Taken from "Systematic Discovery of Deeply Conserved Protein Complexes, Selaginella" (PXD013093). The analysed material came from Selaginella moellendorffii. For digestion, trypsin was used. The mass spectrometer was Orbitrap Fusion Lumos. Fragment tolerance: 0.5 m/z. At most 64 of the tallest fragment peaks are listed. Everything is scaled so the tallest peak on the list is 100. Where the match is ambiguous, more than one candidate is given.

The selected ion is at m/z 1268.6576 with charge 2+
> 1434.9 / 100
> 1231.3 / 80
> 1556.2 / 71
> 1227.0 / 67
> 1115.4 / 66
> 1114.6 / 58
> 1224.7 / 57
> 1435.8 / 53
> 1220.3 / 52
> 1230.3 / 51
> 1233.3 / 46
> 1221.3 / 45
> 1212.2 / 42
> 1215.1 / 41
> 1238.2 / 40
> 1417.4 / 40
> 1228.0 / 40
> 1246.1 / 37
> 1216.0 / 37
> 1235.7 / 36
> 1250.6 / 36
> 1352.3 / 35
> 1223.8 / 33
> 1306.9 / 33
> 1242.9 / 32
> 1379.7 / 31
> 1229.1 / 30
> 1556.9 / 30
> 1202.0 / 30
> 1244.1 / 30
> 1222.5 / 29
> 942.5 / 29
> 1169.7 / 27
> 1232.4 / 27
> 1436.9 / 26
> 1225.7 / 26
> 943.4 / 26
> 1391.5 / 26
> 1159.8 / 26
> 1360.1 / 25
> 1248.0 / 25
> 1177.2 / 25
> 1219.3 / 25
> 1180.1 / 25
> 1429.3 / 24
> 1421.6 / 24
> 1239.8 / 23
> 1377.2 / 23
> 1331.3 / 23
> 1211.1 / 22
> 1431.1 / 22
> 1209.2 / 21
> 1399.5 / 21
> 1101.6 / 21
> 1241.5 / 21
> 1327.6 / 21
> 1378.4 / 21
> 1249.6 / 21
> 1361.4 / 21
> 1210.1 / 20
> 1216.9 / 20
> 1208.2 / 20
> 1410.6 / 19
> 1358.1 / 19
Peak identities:
- 1219.3: y22++
Peptide matches:
  VPQNWQEVPVSIADLGGTEIDLR (toss-up, 45%)
  PAESKPM(+15.99)EESKPPLRASIEQAPK (long shot, 10%)